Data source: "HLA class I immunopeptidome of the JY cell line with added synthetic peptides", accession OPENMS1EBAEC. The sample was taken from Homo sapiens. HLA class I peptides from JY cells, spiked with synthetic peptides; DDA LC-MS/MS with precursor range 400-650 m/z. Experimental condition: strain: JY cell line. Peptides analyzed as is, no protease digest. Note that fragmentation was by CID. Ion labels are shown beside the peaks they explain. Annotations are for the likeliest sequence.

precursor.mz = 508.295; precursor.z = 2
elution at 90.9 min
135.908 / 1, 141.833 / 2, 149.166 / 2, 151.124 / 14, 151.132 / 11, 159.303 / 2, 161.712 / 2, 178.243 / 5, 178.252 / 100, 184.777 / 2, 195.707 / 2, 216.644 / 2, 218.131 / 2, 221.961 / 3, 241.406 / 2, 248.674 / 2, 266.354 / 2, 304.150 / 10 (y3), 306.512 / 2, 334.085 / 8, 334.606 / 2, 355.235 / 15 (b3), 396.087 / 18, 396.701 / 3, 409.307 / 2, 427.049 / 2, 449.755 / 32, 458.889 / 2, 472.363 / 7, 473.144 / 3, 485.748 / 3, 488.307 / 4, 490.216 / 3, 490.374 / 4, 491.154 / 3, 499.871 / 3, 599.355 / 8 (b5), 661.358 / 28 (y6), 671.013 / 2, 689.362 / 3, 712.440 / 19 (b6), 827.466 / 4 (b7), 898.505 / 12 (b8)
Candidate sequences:
#1 QLIPFIDAV 99%
Modified residues: none | Calculated mass: 1014.5750 Da | Share of listed intensity explained: 27% | Bonds covered: 5 of 8 | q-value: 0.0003 | Source protein: E3 ubiquitin-protein ligase listerin (LTN1, O94822) | Residues: 437-445 | Organism: Homo sapiens | Precursor neutral mass: 1014.575 Da | Order taken from the database: Q1-I3, P4-F5